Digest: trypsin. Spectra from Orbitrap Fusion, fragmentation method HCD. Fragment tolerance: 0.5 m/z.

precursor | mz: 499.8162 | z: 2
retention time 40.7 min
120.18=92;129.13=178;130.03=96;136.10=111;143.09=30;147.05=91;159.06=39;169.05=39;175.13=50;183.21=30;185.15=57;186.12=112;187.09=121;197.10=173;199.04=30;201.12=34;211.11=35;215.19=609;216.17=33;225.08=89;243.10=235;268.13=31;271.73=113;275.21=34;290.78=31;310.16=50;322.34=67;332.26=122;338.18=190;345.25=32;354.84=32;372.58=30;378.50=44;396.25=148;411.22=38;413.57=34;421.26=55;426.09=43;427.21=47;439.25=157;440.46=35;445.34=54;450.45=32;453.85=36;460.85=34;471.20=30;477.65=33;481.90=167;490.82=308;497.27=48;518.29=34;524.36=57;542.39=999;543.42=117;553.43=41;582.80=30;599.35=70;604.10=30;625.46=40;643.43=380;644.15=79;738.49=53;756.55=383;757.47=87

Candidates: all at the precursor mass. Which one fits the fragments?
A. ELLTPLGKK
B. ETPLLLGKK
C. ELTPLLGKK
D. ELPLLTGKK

A = ELLTPLGKK.

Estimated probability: 99%
Peak annotations: y1-H2O at 129.13, y1 at 147.05, a2 at 215.19, b2-H2O at 225.08, b2 at 243.10, y5^2+ at 271.73, y2 at 275.21, y3 at 332.26, b3-H2O at 338.18, b4-H2O at 439.25, y4 at 445.34, p-H2O^2+ at 490.82, y5-H2O at 524.36, y5 at 542.39, y5 isotope at 543.42, y6-H2O at 625.46, y6 at 643.43, y7-H2O at 738.49, y7 at 756.55, y7 isotope at 757.47